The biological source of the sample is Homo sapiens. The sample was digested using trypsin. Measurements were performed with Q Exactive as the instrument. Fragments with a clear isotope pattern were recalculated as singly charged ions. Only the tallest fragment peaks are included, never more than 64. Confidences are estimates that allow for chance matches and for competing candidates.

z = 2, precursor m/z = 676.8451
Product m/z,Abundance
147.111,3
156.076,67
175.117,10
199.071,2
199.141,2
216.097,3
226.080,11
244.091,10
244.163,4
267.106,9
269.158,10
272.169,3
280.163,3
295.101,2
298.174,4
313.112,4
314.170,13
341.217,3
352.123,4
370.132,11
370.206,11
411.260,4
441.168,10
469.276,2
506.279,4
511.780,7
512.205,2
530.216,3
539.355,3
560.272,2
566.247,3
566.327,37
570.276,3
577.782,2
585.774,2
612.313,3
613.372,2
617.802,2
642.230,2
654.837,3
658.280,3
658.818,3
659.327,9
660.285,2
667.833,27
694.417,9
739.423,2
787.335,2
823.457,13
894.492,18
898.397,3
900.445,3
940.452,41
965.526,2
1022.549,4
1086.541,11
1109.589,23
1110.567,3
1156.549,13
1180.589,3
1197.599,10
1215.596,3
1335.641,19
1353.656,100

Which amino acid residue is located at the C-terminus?
The residue is histidine (H).

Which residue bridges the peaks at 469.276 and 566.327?
Between the peaks lies a gap of 97.051, matching proline (P), for which the residue mass is 97.053.

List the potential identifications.
- ENSGAAEKPVTIH | 99%

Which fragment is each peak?
156.076 y1
216.097 a2
226.080 b2-18
244.091 b2
269.158 y2
280.163 internal-PVT-18
298.174 internal-PVT
313.112 b3-18
370.132 b4-18
370.206 y3
441.168 b5-18
469.276 y4
511.780 y10^2
512.205 b6-18
530.216 b6
566.327 y5
612.313 y12^2
642.230 b7-17
667.833 prec-18^2
694.417 y6
787.335 b8
823.457 y7
894.492 y8
965.526 y9
1022.549 y10
1109.589 y11
1180.589 b12-17
1197.599 b12

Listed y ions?
y1, y2, y3, y4, y5, y6, y7, y8, y9, y10, y11 and y12.

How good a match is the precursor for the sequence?
The calculated m/z comes out at 676.8439, for an error of +1.8 ppm.

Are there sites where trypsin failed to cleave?
Zero.

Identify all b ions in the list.
b2, b6, b8 and b12.